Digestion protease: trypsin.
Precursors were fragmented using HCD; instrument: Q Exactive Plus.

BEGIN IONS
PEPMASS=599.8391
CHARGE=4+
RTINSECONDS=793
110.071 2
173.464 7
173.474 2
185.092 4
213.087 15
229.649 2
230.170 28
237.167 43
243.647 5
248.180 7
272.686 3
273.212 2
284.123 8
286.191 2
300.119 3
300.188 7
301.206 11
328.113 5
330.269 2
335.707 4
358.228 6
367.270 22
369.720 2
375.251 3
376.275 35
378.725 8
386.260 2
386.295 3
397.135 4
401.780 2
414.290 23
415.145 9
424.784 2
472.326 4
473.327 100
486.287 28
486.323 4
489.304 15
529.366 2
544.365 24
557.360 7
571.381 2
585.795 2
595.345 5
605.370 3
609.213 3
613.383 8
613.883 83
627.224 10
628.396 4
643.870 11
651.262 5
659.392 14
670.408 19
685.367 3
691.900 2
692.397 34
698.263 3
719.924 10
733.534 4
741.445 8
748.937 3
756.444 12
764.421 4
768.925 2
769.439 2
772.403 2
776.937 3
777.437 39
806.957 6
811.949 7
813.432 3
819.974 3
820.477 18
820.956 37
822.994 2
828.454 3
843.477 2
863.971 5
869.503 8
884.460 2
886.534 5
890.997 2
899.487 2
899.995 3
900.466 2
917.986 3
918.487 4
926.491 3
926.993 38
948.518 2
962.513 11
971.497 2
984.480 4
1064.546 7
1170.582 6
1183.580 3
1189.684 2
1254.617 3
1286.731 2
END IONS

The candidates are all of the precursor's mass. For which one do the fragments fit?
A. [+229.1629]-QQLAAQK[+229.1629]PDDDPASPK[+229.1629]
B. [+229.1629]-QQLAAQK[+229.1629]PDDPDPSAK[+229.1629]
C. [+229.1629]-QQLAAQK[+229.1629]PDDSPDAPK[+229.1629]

Option C.

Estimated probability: 0.99
Explained peaks:
- y2, 473.327
- b7^2, 613.883
- y2^2, 237.167
- b10^2, 777.437
- b13^2, 926.993
- b11^2, 820.956
- y1, 376.275
- cleaved tag, 230.170
- b2, 486.287
- y3, 544.365
- b4, 670.408
- internal PD, 213.087
- y4, 659.392
- y5, 756.444
- b14^2, 962.513
- internal PDDSPD, 627.224
- b9^2, 719.924
- internal PDDS, 415.145
- y5^2, 378.725
- b5, 741.445
- internal PDA, 284.123
- b6, 869.503
- internal AQK[+229.1629], 557.360
- b11-H2O^2, 811.949
- y9, 1170.582
- b1, 358.228
- y12^2, 863.971
- internal PDD, 328.113
- y10^2, 764.421
- b13-NH3^2, 918.487
- internal AAQK[+229.1629], 628.396
- internal QK[+229.1629], 486.323
- internal SP, 185.092
- y11^2, 828.454
- y3^2, 272.686
- b7-NH3^2, 605.370
- y13^2 13C, 899.995
- internal K[+229.1629]PDD, 685.367
- b13-H2O^2, 917.986
- internal DSP, 300.119
- b10-NH3^2, 768.925
- a3, 571.381
- y6, 843.477
- y13^2, 899.487
- y5-H2O^2, 369.720
- y9^2, 585.795